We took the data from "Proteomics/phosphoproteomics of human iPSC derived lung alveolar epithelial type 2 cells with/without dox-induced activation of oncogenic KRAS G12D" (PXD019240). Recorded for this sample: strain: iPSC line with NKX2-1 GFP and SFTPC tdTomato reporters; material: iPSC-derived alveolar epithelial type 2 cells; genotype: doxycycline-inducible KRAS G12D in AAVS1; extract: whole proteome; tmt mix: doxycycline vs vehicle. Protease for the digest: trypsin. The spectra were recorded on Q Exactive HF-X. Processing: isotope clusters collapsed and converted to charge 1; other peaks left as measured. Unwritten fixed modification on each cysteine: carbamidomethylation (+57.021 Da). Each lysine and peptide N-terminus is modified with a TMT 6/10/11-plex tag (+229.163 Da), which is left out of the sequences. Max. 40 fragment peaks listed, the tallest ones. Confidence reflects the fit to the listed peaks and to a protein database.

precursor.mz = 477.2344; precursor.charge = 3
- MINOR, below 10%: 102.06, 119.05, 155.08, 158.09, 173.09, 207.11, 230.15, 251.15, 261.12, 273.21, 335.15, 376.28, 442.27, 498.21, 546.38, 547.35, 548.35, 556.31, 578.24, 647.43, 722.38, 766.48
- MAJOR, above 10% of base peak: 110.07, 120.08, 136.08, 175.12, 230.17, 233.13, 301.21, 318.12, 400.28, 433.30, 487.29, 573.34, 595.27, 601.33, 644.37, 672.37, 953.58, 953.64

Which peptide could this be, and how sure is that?
AWNAYPYCR, probability 99%

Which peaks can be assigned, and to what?
136.08 → imm. Y
158.09 → y1-NH3
175.12 → y1
230.17 → intact tag
233.13 → int(YP-CO)
261.12 → int(YP)
273.21 → a1
301.21 → b1
318.12 → y2-NH3
335.15 → y2
487.29 → b2
498.21 → y3
573.34 → a3
578.24 → y4-NH3
595.27 → y4
601.33 → b3
644.37 → a4
672.37 → b4

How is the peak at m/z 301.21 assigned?
m/z 301.21 is b1: the first residue (A), charge 1+.

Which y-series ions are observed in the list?
y1, y2, y3 and y4.

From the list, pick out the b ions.
b1, b2, b3 and b4.